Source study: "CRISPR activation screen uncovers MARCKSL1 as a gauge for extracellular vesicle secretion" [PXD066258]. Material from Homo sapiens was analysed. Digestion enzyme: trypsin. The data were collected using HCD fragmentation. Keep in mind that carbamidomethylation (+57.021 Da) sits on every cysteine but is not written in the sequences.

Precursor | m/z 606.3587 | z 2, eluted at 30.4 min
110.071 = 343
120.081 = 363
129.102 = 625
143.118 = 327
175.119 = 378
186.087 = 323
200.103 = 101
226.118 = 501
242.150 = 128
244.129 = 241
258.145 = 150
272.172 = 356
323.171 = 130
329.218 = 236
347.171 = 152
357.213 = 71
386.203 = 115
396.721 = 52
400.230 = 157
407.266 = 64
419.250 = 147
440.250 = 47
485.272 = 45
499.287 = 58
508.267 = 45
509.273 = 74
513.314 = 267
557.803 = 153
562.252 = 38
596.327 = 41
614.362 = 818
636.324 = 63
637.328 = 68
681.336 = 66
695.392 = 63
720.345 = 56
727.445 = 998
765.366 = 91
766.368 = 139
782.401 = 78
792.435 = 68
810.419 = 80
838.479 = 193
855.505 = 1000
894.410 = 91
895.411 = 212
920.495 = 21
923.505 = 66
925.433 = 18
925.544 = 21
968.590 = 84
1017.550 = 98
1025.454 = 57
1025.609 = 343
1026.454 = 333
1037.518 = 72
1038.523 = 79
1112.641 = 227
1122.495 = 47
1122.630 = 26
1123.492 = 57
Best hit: VSGLQLTLQPR (0.99)
Mods: none
Formula: C53H94N16O16
Calculated mass: 1210.7034 Da
Precursor error: -0.4 ppm
Explained intensity: 57%
Protein: Autophagy-related protein 2 homolog A (ATG2A, Q2TAZ0)
Residues: 98-108
Organism: Homo sapiens
Observed mass: 1210.703 Da
Identified fragments:
  175.119 y1
  272.172 y2
  400.230 y3
  513.314 y4
  614.362 y5
  727.445 y6
  855.505 y7
  968.590 y8
  1025.609 y9
  1112.641 y10
  244.129 b3
  357.213 b4
  485.272 b5
  838.479 y7-NH3
  419.250 y7-H2O 2+
  226.118 b3-H2O
  329.218 a4
  242.150 int. LQ
  258.145 int. SGL
  386.203 int. SGLQ
  440.250 int. TLQP